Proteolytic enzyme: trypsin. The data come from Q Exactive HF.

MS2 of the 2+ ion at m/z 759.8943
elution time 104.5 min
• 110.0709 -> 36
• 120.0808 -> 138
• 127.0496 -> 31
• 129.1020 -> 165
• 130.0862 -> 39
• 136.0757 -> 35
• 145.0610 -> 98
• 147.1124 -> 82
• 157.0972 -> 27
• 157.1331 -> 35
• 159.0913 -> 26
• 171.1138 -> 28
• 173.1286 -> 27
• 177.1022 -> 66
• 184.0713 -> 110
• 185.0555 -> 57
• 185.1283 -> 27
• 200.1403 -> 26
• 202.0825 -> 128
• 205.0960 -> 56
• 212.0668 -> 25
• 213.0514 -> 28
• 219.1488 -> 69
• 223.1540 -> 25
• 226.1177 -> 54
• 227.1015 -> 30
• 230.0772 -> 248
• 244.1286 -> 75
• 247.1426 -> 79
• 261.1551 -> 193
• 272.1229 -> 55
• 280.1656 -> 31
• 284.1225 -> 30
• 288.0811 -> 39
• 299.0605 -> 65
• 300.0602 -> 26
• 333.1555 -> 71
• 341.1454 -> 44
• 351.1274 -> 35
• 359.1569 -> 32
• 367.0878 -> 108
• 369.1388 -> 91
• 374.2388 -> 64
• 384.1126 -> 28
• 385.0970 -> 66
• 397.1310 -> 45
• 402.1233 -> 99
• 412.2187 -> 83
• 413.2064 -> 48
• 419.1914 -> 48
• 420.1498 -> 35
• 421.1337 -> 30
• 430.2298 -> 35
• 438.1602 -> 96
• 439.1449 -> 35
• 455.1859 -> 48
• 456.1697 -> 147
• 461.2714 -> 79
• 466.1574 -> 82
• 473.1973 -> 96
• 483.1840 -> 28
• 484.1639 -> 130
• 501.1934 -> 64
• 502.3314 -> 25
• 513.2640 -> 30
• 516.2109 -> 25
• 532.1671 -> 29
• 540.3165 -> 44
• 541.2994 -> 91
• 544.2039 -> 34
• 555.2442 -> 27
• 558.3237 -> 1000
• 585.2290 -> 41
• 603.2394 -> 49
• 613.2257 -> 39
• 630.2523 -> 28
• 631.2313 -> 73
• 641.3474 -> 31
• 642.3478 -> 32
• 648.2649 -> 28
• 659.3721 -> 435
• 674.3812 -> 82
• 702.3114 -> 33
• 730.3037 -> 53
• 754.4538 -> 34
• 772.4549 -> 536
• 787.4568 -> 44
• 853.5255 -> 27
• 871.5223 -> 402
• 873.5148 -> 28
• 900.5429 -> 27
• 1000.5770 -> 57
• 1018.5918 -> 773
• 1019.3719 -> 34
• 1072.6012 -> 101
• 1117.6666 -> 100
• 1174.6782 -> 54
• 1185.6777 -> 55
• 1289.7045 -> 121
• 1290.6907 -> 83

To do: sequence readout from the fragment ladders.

Precursor neutral mass is 1517.774 Da (m/z 759.8943, charge state 2+).

Here is the y series, read from the C-terminus and starting from water plus a proton (19.018):
y1 147.1124: +128.0946 = K
y2 261.1551: +114.0427 = N
y3 374.2388: +113.0837 = L/I
y4 461.2714: +87.0326 = S
y5 558.3237: +97.0523 = P
y6 659.3721: +101.0484 = T
y7 772.4549: +113.0828 = L/I
y8 871.5223: +99.0674 = V
y9 1018.5918: +147.0695 = F
y10 1117.6666: +99.0748 = V
y11 1174.6782: +57.0116 = G
y12 1289.7045: +115.0263 = a mass that would fit D
From: last y ion; to: whole peptide (MH+); difference: 229.08 = a gap, perhaps D + N

b series, read from the N-terminus, beginning at a proton (1.007):
b2 230.0772: +229.0699 = a gap, perhaps D + N
b4 402.1233: +172.0461 = a gap, perhaps D + G
b5 501.1934: +99.0701 = V
b6 648.2649: +147.0715 = F

That gives <229.0699><115.0263>GVFVLTPSLNK; these steps do not settle the rest. Read L as L or I.

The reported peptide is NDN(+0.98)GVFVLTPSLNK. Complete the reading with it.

ND accounts for the 229.0699 gap (calc. 229.070).
N(+0.98) accounts for the 115.0263 gap (calc. 115.027).
Peptide mass: 1517.773 Da (calculated).

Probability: 99%
Interpreted peaks: {"558.32": "y(5)", "1018.59": "y(9)", "772.45": "y(7)", "659.37": "y(6)", "871.52": "y(8)", "230.08": "b(2)", "261.16": "y(2)", "129.10": "y(1)-H2O", "120.08": "imm F", "484.16": "b(5)-NH3", "202.08": "a(2)", "1289.70": "y(12)", "1117.67": "y(10)", "402.12": "b(4)", "473.20": "a(5)", "541.30": "y(5)-NH3", "412.22": "internal PSLN", "147.11": "y(1)", "461.27": "y(4)", "247.14": "internal VF", "244.13": "y(2)-NH3", "631.23": "b(6)-NH3", "219.15": "internal VF-CO", "385.10": "b(4)-NH3", "374.24": "y(3)", "501.19": "b(5)", "1000.58": "y(9)-H2O", "272.12": "internal N(+0.98)GV", "1174.68": "y(11)", "730.30": "b(7)-NH3", "419.19": "internal N(+0.98)GVF", "540.32": "y(5)-H2O", "288.08": "internal DN(+0.98)G", "130.09": "y(1)-NH3", "642.35": "y(6)-NH3", "213.05": "b(2)-NH3", "483.18": "b(5)-H2O", "384.11": "b(4)-H2O", "630.25": "b(6)-H2O", "648.26": "b(6)", "157.10": "internal GV", "212.07": "b(2)-H2O"}